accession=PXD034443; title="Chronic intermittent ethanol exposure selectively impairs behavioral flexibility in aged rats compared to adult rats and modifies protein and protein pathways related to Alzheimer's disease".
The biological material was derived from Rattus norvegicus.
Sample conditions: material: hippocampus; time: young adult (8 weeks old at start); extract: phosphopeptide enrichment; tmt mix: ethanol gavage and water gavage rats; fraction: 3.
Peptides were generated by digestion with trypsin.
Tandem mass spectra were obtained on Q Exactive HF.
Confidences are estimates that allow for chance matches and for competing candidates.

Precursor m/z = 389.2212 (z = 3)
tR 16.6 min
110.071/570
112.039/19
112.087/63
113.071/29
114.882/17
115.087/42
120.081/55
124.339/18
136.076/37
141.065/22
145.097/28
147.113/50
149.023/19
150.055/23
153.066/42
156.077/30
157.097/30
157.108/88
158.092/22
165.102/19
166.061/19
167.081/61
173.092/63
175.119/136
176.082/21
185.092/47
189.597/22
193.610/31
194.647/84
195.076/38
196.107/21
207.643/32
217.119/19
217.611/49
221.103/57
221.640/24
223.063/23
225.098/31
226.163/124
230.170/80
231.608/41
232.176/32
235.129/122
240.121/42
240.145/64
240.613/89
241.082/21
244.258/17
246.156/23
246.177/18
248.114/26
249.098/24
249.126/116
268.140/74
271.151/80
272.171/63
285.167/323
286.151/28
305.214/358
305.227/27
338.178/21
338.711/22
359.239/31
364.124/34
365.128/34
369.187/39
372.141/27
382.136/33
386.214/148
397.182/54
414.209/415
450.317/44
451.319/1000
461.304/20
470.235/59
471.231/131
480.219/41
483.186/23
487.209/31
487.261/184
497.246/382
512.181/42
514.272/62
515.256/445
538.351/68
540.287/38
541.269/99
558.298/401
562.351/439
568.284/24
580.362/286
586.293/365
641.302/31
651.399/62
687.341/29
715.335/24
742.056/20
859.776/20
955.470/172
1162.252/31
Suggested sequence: RQETAEK(+304.21)
Posterior probability: 95%
Molecular formula: C42[13C]7H85N13[15N]2O17 | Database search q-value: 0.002 | Taxon: Rattus norvegicus | Observed mass: 1164.642 Da | Residues the ladder does not order: R1-Q2
Annotated peaks: 451.319 (y1), 226.163 (y1^2+), 580.362 (y2), 651.399 (y3), 285.167 (b2), 414.209 (b3), 515.256 (b4), 586.293 (b5), 715.335 (b6), 562.351 (y2-18), 268.140 (b2-17), 397.182 (b3-17), 497.246 (b4-18), 249.126 (b4-18^2+), 568.284 (b5-18), 386.214 (a3), 487.261 (a4), 558.298 (a5), 687.341 (a6), 145.097 (TA-28 internal), 173.092 (TA internal), 112.087 (imm(R-17)), 305.214 (tag ion)